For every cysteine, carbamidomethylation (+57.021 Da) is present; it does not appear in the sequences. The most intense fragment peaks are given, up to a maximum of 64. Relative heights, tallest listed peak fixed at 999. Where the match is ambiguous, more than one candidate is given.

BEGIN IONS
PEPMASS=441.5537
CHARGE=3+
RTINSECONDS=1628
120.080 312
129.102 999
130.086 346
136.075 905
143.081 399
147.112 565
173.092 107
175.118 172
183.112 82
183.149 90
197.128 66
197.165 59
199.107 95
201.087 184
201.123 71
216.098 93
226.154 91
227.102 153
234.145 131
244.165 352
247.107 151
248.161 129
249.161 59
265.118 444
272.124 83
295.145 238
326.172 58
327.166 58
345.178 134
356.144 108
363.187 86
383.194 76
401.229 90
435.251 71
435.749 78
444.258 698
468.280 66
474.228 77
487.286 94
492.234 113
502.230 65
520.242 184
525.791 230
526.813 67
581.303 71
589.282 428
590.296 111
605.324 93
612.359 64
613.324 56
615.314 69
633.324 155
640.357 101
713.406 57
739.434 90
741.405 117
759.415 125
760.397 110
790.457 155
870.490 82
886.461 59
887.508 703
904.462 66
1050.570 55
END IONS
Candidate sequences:
* KFDELTPEESK, near certain
Intensity explained: 35%
Bond coverage: 7 of 10
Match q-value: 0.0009
Marked peaks: 120.080 is imm(F), 129.102 is y1-H2O, 130.086 is y1-NH3, 147.112 is y1, 173.092 is y3-H2O++, 234.145 is y2, 295.145 is y5++, 345.178 is y3-H2O, 356.144 is int PEE, 363.187 is y3, 492.234 is y4, 502.230 is b4-H2O, 520.242 is b4, 589.282 is y5, 615.314 is b5-H2O, 633.324 is b5

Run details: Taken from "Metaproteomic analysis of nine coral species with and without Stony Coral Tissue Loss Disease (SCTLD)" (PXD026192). Conditions of this sample: organism: Meandrina meandrites; material: coral nubbin (tissue with skeleton). Protein cleavage by trypsin. Mass spectrometer: Orbitrap Fusion Lumos.